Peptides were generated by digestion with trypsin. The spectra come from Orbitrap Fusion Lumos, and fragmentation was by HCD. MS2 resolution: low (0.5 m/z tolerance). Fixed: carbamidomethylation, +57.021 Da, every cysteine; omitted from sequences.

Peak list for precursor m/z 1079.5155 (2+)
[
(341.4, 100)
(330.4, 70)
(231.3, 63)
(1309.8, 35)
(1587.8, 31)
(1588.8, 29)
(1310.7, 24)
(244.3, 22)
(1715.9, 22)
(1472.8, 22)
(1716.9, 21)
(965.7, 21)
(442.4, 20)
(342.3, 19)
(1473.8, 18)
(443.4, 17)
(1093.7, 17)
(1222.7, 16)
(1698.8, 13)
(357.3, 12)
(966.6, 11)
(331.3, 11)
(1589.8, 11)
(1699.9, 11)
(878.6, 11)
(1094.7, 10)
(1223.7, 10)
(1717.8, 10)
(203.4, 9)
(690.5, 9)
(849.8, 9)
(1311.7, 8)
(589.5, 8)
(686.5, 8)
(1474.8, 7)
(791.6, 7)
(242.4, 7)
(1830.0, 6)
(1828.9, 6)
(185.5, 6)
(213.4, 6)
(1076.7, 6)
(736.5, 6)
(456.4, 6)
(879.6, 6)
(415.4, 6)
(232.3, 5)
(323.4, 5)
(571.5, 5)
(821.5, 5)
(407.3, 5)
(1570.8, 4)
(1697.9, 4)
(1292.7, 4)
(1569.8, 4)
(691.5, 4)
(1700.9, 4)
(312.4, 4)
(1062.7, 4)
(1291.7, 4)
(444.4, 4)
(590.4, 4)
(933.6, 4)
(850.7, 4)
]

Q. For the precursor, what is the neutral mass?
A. Subtract 1.00728 from the m/z and multiply the result by 2: 2157.016 Da.

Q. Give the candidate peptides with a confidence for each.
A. TEVIQDYSEQSSTTFTPPK, near certain

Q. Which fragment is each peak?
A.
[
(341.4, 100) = y3
(330.4, 70) = b3
(231.3, 63) = b2
(1309.8, 35) = y12
(1587.8, 31) = y14
(1588.8, 29) = y14 M+1
(1310.7, 24) = y12 M+1
(244.3, 22) = y2
(1715.9, 22) = y15
(1472.8, 22) = y13
(1716.9, 21) = unassigned
(965.7, 21) = y9
(442.4, 20) = y4
(342.3, 19) = unassigned
(1473.8, 18) = y13 M+1
(443.4, 17) = b4
(1093.7, 17) = y10
(1222.7, 16) = y11
(1698.8, 13) = b15-H2O or y15-NH3
(357.3, 12) = unassigned
(966.6, 11) = y9 M+1
(331.3, 11) = unassigned
(1589.8, 11) = unassigned
(1699.9, 11) = unassigned
(878.6, 11) = y8
(1094.7, 10) = y10 M+1
(1223.7, 10) = y11 M+1
(1717.8, 10) = unassigned
(203.4, 9) = unassigned
(690.5, 9) = y6
(849.8, 9) = y15-H2O(2+) or b7
(1311.7, 8) = unassigned
(589.5, 8) = y5
(686.5, 8) = b6
(1474.8, 7) = unassigned
(791.6, 7) = y7
(242.4, 7) = unassigned
(1830.0, 6) = y16 M+1
(1828.9, 6) = y16
(185.5, 6) = unassigned
(213.4, 6) = unassigned
(1076.7, 6) = y10-NH3
(736.5, 6) = unassigned
(456.4, 6) = unassigned
(879.6, 6) = y8 M+1
(415.4, 6) = a4
(232.3, 5) = unassigned
(323.4, 5) = y3-H2O
(571.5, 5) = unassigned
(821.5, 5) = a7
(407.3, 5) = unassigned
(1570.8, 4) = y14-NH3
(1697.9, 4) = y15-H2O
(1292.7, 4) = y12-NH3
(1569.8, 4) = unassigned
(691.5, 4) = y6 M+1
(1700.9, 4) = unassigned
(312.4, 4) = b3-H2O
(1062.7, 4) = unassigned
(1291.7, 4) = y12-H2O
(444.4, 4) = b4 M+1
(590.4, 4) = y5 M+1
(933.6, 4) = unassigned
(850.7, 4) = unassigned
]

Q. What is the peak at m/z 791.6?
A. mz=791.6; ion=y7; description=the last 7 residues (TTFTPPK), charge 1+

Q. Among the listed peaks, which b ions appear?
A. b2, b3, b4 and b6.

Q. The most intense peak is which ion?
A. mz=341.4; ion=y3; description=the last 3 residues (PPK), charge 1+